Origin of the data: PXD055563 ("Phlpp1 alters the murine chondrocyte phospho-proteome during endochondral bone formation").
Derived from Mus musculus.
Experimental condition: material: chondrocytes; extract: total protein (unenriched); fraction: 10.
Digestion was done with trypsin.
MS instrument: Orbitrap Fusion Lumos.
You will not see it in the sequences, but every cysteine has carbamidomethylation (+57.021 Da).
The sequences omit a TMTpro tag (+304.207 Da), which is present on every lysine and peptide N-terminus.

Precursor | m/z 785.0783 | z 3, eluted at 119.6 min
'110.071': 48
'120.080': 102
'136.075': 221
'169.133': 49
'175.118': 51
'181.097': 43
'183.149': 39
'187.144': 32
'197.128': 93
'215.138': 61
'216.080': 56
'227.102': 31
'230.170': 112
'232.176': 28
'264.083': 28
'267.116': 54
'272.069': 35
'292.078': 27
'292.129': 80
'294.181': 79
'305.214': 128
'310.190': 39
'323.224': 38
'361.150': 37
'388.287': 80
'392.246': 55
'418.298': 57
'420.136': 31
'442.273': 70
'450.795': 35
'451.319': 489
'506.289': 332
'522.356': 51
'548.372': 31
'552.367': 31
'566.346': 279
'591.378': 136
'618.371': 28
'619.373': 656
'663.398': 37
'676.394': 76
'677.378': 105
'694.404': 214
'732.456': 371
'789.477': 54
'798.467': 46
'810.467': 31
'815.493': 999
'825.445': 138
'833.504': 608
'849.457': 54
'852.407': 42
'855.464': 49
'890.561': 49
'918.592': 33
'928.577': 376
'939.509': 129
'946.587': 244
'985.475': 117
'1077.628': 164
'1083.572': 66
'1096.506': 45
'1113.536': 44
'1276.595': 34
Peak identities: y1 at 451.319, y2 at 566.346, y3 at 694.404, y4 at 825.445, y5 at 985.475, y6 at 1113.536, y7 at 1276.595, b1 at 392.246, b2 at 506.289, b3 at 619.373, b4 at 732.456, b5 at 833.504, b6 at 946.587, b7 at 1077.628, y3-H2O at 676.394, y3-NH3 at 677.378, y6-NH3 at 1096.506, b5-H2O at 815.493, b6-H2O at 928.577, a3 at 591.378, a6 at 918.592, int LT-CO at 187.144, int LT-H2O at 197.128, int LT at 215.138, int CM-CO at 264.083, int CM at 292.078, int YQ at 292.129, int QCM at 420.136, immonium Y at 136.075, whole tag at 305.214
Match: SNILTLMYQCMQDK (99%)
Calculated mass: 2352.2137 Da
Precursor error: -0.3 ppm
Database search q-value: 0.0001
Protein: Transportin-1 (Tnpo1, Q8BFY9)
Measured neutral mass: 2352.213 Da
Order not fixed by the main ion series: none